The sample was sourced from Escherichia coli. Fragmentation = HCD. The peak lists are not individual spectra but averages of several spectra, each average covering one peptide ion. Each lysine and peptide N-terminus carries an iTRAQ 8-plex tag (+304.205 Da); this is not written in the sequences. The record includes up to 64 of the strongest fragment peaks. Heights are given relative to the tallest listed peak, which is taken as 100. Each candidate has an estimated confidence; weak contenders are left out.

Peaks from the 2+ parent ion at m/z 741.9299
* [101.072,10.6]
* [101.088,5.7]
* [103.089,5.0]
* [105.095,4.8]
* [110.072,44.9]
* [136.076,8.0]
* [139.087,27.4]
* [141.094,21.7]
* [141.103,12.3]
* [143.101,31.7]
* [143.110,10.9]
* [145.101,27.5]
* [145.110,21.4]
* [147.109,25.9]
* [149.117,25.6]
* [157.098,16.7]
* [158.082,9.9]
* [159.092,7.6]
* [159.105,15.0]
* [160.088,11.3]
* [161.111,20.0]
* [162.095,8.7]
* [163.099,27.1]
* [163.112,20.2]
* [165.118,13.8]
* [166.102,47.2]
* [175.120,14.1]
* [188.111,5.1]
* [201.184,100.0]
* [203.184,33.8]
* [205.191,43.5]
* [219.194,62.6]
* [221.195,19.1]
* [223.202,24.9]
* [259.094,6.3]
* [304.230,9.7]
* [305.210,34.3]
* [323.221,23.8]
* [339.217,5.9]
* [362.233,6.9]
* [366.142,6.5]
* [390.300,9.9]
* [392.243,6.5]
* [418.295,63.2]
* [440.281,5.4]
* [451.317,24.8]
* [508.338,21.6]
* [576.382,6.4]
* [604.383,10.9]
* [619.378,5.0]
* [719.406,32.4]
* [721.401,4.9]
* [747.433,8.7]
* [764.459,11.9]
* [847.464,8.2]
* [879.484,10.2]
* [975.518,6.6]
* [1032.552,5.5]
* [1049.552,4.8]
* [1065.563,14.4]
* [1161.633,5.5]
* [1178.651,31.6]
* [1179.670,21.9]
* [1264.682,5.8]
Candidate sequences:
1. LWDQQGK (0.95)
Modifications: only the fixed ones
Formula: C53[13C]14H107N17[15N]2O18
Matched intensity: 24%
Cleavages seen: 6 of 6
Annotated peaks: b1 = 418.295 | tag ion = 305.210 | b3 = 719.406 | y1 = 451.317 | y2 = 508.338 | y6 = 1065.563 | y4 = 764.459 | b2 = 604.383 | immonium Q = 101.072 | y5 = 879.484 | a1 = 390.300 | y4-NH3 = 747.433 | b4 = 847.464 | immonium W = 159.092 | b5 = 975.518 | a2 = 576.382 | b6 = 1032.552 | y3-NH3 = 619.378